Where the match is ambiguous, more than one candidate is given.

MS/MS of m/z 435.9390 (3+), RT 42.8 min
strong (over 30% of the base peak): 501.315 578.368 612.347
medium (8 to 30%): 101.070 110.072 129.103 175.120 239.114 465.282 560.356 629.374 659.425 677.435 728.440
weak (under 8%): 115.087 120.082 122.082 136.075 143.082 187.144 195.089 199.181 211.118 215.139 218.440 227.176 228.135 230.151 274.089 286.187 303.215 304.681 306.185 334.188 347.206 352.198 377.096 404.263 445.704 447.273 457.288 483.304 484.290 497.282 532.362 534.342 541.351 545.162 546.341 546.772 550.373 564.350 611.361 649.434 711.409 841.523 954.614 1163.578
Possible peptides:
1. HTILLVQPTKR (0.99)
Molecular formula: C59H104N18O15
Explained intensity: 88%
Cleavages seen: 9 of 10
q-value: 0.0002
Protein match: Enhancer of rudimentary homolog (ERH, P84090)
Protein's organism: Homo sapiens
Measured neutral mass: 1304.795 Da
Residues whose order the peaks leave open: H1-T2
Peak labels: 175.120 [y1+], 303.215 [y2+], 404.263 [y3+], 501.315 [y4+], 629.374 [y5+], 728.440 [y6+], 841.523 [y7+], 954.614 [y8+], 239.114 [b2+], 352.198 [b3+], 465.282 [b4+], 578.368 [b5+], 677.435 [b6+], 286.187 [y2-NH3+], 483.304 [y4-H2O+], 484.290 [y4-NH3+], 611.361 [y5-H2O+], 612.347 [y5-NH3+], 306.185 [y5-H2O++], 711.409 [y6-NH3+], 334.188 [b3-H2O+], 447.273 [b4-H2O+], 560.356 [b5-H2O+], 659.425 [b6-H2O+], 211.118 [a2+], 550.373 [a5+], 187.144 [internal-TI-CO], 199.181 [internal-IL-CO], 215.139 [internal-TI], 227.176 [internal-IL], 228.135 [internal-VQ], 230.151 [internal-TK], 101.070 [Q immonium], 110.072 [H immonium]

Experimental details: The sample was sourced from Homo sapiens. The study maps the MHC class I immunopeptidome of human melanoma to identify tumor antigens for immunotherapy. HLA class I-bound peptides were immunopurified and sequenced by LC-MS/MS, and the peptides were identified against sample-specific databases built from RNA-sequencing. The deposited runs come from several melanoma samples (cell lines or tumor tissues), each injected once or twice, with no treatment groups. Sample details: extract: MHC class I immunoprecipitated peptides. Which protease was used? None; the peptides were measured undigested. Acquired on orbitrap.